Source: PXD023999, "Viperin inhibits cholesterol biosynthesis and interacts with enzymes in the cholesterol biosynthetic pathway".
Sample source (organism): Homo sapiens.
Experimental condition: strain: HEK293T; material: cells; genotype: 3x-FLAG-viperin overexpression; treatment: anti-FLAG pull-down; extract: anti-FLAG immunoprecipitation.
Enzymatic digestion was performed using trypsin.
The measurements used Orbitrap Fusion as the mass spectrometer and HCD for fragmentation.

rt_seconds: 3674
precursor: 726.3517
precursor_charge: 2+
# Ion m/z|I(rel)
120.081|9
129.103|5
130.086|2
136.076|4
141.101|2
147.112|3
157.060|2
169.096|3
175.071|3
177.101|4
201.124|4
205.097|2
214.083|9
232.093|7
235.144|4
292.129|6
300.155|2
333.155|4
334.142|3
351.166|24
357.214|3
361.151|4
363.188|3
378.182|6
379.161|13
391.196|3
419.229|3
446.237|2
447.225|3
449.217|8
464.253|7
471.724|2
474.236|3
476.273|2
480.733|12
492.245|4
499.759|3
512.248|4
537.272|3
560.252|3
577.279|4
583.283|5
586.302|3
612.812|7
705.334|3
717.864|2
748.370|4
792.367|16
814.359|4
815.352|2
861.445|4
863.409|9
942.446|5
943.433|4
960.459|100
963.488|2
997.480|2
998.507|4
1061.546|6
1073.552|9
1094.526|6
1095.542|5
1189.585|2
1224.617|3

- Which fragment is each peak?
  120.081 immonium F
129.103 y1-H2O
130.086 y1-NH3
141.101 int PA-CO
147.112 y1
157.060 b2-H2O
169.096 int PA
175.071 b2
177.101 int GF-CO
201.124 y2-NH3
205.097 int GF
214.083 b3-H2O
232.093 b3
292.129 int SGF
351.166 a4
361.151 b4-H2O
378.182 y3
379.161 b4
449.217 y4
464.253 a5
471.724 y9-H2O²⁺
474.236 b5-H2O
480.733 y9²⁺
492.245 b5
512.248 int PASQQ
537.272 y10²⁺
560.252 y5-NH3
577.279 y5
583.283 int PASQQA
705.334 y6
792.367 y7
863.409 y8
942.446 y9-H2O
943.433 y9-NH3
960.459 y9
1073.552 y10

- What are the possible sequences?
  SSGFLPASQQAC(cam)AK - secure

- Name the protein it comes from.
  Transmembrane protein 214 (TMEM214, Q6NUQ4), residues 518 to 531.

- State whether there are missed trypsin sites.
  None were missed.